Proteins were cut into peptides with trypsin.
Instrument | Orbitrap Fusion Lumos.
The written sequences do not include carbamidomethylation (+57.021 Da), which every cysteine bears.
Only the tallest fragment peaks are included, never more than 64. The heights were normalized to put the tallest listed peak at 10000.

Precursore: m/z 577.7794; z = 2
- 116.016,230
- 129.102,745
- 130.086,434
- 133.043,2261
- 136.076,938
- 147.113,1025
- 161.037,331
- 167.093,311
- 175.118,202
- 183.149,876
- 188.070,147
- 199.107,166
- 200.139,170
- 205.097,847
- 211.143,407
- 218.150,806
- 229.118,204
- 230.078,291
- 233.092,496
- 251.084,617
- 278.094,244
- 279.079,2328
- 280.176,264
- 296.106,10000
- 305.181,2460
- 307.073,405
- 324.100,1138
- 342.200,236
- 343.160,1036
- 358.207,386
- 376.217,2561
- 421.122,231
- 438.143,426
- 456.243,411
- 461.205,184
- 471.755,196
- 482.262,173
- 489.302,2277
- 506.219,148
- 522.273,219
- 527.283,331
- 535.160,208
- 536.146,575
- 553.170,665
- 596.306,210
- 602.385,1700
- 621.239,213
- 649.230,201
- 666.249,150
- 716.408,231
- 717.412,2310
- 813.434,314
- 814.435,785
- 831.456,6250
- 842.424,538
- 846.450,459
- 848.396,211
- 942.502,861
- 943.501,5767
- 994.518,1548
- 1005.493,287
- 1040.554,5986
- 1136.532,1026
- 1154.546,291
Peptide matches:
#1 CYNDLLASAK, almost certain
Modifications: only the fixed ones; Mass error: +0.4 ppm; Matched intensity: 63%; Cleavages seen: 9 of 9; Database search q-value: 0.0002; Neutral mass: 1153.544 Da
Matched peaks: 147.113 is y1 | 218.150 is y2 | 305.181 is y3 | 376.217 is y4 | 489.302 is y5 | 602.385 is y6 | 717.412 is y7 | 831.456 is y8 | 994.518 is y9 | 324.100 is b2 | 438.143 is b3 | 553.170 is b4 | 666.249 is b5 | 129.102 is y1-18 | 130.086 is y1-17 | 200.139 is y2-18 | 358.207 is y4-18 | 814.435 is y8-17 | 535.160 is b4-18 | 536.146 is b4-17 | 649.230 is b5-17 | 133.043 is a1 | 296.106 is a2 | 1154.546 is prec | 229.118 is int DL | 230.078 is int ND | 342.200 is int DLL | 343.160 is int NDL | 456.243 is int NDLL | 136.076 is imm(Y)